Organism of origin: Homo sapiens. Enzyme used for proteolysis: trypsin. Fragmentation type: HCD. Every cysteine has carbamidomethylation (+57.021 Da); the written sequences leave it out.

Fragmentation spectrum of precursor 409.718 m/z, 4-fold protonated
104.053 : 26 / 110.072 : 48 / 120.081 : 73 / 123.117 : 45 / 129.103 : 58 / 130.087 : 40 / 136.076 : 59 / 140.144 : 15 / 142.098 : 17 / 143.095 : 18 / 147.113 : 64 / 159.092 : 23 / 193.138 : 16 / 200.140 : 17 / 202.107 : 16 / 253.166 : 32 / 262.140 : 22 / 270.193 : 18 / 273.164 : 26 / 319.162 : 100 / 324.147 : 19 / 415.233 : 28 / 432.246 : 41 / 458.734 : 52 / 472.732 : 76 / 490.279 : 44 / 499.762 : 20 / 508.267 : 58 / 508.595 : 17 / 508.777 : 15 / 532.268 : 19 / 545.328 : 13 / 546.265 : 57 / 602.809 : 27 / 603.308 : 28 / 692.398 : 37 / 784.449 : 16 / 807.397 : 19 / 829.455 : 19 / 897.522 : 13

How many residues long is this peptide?
It contains 13 residues.

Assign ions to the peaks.
- y1, 147.113
- y2, 262.140
- y3, 319.162
- y4, 432.246
- y5, 545.328
- y6, 692.398
- y7, 829.455
- y7(2+), 415.233
- y8(2+), 508.267
- b2, 270.193
- b4, 490.279
- b6, 807.397
- b7(2+), 472.732
- b8(2+), 546.265
- b9(2+), 602.809
- y1-18, 129.103
- y1-17, 130.087
- y8-17(2+), 499.762
- b2-17, 253.166
- b5-18, 603.308
- int(WH), 324.147
- imm M, 104.053
- imm H, 110.072
- imm F, 120.081
- imm Y, 136.076
- imm W, 159.092

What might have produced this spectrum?
LRYGMWHFLLGDK
Probability: 0.99

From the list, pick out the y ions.
y1, y2, y3, y4, y5, y6, y7 and y8.

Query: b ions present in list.
b2, b4, b6, b7, b8 and b9.